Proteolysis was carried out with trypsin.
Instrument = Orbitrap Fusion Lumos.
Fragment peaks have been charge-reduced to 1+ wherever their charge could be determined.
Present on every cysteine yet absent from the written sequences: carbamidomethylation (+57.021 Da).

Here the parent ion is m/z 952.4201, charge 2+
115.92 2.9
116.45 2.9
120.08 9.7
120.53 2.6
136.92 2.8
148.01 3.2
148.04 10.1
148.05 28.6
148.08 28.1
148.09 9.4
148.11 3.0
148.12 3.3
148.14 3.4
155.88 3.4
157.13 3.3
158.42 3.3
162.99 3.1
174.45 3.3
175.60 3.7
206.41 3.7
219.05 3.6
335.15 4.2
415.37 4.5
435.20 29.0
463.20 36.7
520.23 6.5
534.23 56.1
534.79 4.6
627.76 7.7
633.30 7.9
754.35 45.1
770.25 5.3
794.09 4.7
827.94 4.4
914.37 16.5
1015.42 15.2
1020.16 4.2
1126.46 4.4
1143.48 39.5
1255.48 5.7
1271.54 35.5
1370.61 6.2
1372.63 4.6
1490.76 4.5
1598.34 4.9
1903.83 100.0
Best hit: (pyro)-QGFFAVQQTCPHCQGR
Estimated confidence: 0.99
Mods: cyclisation to pyroglutamate on the N-terminus; Chemical formula: C81H118N26O24S2; Theoretical neutral mass: 1902.8254 Da; Precursor error: +0.1 ppm
Ion assignments: 120.08: F immonium | 435.20: a4 | 463.20: b4 | 520.23: y4 | 534.23: b5 | 627.76: y10-17^2 | 633.30: b6 | 754.35: y6 | 914.37: y7 | 1015.42: y8 | 1126.46: y9-17 | 1143.48: y9 | 1271.54: y10 | 1370.61: y11 | 1903.83: p